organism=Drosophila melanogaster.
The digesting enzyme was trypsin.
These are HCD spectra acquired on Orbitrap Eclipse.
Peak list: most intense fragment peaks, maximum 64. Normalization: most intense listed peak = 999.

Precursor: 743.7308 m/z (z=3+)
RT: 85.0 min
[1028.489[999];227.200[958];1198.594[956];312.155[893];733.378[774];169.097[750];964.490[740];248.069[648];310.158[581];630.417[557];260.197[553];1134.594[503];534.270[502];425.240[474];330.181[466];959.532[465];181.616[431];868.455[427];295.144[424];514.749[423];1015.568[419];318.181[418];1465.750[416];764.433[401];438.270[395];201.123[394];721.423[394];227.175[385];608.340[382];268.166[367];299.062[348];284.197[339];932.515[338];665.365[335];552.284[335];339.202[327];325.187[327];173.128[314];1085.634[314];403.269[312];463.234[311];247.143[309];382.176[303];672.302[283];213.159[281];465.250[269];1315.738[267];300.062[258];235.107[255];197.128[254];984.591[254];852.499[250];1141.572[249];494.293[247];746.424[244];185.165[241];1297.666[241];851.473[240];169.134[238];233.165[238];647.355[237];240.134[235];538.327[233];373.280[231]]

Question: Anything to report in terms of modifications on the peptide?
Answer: Yes, it is modified: carbamidomethylation on C13 and oxidation on M14.

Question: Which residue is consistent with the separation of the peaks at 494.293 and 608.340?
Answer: They sit 114.047 apart, and that matches asparagine (N) (residue mass 114.043).

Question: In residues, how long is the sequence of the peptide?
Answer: It has 20 residues.

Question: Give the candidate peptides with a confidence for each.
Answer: LSFFVAVPAVGLC[Carbamidomethyl]M[Oxidation]LNAYLK [high, 99%]

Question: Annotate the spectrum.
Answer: 173.128 = a2; 201.123 = b2; 260.197 = y2; 268.166 = internal AVP; 318.181 = internal FVA; 325.187 = internal PAVG; 330.181 = b3-H2O; 339.202 = internal AVPA; 382.176 = internal SFF; 438.270 = internal PAVGL; 465.250 = internal FFVA; 494.293 = y4; 514.749 = y8²⁺; 608.340 = y5; 647.355 = b6-H2O; 665.365 = b6; 721.423 = y6; 733.378 = y13²⁺; 746.424 = b7-H2O; 764.433 = b7; 868.455 = y7; 932.515 = b9; 964.490 = y8-CH4SO; 1028.489 = y8; 1134.594 = y10-CH4SO; 1141.572 = y9; 1198.594 = y10; 1297.666 = y11; 1465.750 = y13